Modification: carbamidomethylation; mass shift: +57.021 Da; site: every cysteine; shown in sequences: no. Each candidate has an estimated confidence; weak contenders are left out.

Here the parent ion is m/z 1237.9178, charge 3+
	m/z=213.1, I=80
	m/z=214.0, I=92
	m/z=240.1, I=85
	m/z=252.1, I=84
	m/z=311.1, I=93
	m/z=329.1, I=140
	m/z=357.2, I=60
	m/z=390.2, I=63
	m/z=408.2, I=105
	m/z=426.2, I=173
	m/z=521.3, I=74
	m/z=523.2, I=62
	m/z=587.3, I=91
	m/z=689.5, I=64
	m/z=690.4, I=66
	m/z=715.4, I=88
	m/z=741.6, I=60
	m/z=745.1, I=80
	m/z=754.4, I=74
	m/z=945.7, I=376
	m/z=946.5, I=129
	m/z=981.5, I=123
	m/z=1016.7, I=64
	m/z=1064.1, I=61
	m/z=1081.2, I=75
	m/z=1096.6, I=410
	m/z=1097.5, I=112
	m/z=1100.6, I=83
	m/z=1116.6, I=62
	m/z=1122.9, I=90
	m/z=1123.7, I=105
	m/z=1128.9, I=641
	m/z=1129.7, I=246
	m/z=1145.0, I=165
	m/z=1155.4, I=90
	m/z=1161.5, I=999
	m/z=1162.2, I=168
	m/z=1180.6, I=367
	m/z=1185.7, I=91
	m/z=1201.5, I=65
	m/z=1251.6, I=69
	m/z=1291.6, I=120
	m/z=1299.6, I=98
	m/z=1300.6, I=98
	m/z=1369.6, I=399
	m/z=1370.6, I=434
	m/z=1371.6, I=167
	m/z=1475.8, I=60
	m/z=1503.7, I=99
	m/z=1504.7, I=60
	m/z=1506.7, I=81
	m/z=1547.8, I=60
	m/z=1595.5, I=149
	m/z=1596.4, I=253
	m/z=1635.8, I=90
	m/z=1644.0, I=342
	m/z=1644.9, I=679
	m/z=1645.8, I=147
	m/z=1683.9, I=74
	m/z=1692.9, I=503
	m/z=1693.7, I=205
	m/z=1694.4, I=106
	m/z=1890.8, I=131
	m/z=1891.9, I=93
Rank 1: unassigned

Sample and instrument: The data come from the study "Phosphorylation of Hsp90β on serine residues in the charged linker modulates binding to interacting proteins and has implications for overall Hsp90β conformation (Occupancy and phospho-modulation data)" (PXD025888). Sample from Homo sapiens. MS used: Orbitrap Fusion. Fragment masses are of low resolution, good to about 0.5 m/z.